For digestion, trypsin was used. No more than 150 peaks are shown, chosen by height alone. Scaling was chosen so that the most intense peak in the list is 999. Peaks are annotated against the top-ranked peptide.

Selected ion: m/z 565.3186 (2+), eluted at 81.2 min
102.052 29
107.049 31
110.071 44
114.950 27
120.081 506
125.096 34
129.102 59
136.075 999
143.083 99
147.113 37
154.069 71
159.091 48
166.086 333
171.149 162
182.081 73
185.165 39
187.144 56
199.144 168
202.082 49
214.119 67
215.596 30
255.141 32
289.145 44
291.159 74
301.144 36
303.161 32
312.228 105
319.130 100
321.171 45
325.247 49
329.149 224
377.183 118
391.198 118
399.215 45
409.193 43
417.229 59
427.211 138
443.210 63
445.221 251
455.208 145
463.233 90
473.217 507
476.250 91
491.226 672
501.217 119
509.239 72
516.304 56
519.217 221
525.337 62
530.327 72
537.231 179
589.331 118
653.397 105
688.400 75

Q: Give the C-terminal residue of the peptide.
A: The residue is phenylalanine (F).

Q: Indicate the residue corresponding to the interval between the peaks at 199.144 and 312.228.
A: The two peaks differ by 113.084; this matches leucine or isoleucine (L/I), residue mass 113.084.

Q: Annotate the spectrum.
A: 166.086 (y1), 329.149 (y2), 199.144 (b2), 312.228 (b3), 525.337 (b5), 688.400 (b6), 171.149 (a2), 377.183 (internal VNY), 391.198 (internal NYI), 120.081 (F immonium), 136.075 (Y immonium)

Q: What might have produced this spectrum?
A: VVLVNYIYF
Certainty: near certain, 99%
Other possibilities: n/a

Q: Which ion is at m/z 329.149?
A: m/z 329.149 represents y2, namely the last 2 residues (YF), charge 1+.

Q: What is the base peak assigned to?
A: m/z 136.075 is labelled Y immonium, which refers to the immonium ion of tyrosine.